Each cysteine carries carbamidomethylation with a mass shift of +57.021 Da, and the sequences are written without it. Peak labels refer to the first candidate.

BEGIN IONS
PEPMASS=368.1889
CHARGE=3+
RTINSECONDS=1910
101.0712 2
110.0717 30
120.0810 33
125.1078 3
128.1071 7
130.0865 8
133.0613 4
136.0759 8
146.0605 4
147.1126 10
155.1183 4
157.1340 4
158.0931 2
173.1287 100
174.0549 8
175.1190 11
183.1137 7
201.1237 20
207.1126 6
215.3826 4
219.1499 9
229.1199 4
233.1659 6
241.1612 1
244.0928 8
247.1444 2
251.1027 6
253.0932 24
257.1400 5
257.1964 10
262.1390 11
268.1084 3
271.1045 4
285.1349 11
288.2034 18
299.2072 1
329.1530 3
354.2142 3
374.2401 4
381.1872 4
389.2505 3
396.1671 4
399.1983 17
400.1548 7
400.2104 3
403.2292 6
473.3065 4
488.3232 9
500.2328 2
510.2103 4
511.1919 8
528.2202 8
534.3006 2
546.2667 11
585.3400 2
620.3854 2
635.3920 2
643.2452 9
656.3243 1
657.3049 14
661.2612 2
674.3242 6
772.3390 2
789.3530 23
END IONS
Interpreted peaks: 101.0712 [imm. Q]; 110.0717 [imm. H]; 120.0810 [imm. F]; 130.0865 [y(1)-NH3]; 147.1126 [y(1)]; 173.1287 [a(2)]; 183.1137 [b(2)-H2O]; 201.1237 [b(2)]; 229.1199 [internal LD]; 244.0928 [internal DQ]; 253.0932 [internal HD]; 257.1400 [internal FH-CO]; 262.1390 [y(2)]; 285.1349 [internal FH]; 329.1530 [y(5)-NH3²⁺]; 381.1872 [y(3)-H2O]; 399.1983 [y(3)]; 528.2202 [internal DQFH]; 546.2667 [y(4)]; 657.3049 [y(5)-NH3]; 674.3242 [y(5)]; 789.3530 [y(6)]
Shortlist: {"LSLDQFHDK": "very strong, 99%"}
Modifications: none
Formula: C49H75N13O16
Theoretical neutral mass: 1101.5455 Da
Error: -0.5 ppm
Backbone bonds with an ion: 7 of 8
Species: Mus musculus
Measured neutral mass: 1101.545 Da

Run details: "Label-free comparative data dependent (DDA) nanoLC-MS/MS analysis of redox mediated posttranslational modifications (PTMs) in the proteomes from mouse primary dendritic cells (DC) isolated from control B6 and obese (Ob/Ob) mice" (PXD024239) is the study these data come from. Sample source (organism): Mus musculus. Proteins were proteolysed with trypsin. Acquired on Q Exactive HF.